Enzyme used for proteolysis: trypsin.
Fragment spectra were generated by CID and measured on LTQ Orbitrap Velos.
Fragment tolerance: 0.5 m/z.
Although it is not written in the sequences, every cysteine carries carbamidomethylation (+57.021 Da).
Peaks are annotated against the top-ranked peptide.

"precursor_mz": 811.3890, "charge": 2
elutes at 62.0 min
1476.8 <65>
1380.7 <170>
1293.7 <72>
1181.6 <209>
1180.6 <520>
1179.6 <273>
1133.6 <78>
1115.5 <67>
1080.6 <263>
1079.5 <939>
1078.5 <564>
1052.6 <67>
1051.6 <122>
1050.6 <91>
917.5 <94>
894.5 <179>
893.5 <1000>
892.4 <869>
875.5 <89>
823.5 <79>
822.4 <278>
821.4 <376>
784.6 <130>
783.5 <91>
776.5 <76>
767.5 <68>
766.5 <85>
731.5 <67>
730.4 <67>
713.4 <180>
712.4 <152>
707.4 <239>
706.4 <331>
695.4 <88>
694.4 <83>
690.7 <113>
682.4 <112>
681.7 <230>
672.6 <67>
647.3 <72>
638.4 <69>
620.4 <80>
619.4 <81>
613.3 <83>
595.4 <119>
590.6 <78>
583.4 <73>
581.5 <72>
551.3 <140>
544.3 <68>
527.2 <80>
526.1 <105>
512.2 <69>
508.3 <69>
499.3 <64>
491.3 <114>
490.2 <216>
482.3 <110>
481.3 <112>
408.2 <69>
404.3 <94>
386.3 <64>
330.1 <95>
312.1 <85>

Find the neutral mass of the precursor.
With 1.00728 as the proton mass, (m/z − 1.00728) × 2 = 1620.763 Da.

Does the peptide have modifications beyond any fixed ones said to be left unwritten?
No reportable modification.

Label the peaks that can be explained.
b3-H2O 312.1, b3 330.1, y3-NH3 386.3, y4 490.2, b5 544.3, y10-H2O 2+ 581.5, y10 2+ 590.6, y5 619.4, y12 2+ 690.7, y6 706.4, b6-H2O 712.4, b6-NH3 713.4, b6 730.4, b7-H2O 783.5, y7 821.4, y8-NH3 875.5, y8 892.4, y9 1078.5, b10-NH3 1115.5, y10 1179.6

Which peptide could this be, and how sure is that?
LESLTWADSESQQK
Assignment confidence: near certain

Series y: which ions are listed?
y4, y5, y6, y7, y8, y9, y10 and y12.

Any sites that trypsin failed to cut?
None were missed.

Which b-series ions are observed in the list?
b3, b5 and b6.

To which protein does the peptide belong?
DUF1410 domain-containing protein (mhp446, Q600K9, Mesomycoplasma hyopneumoniae), residues 1729 to 1742.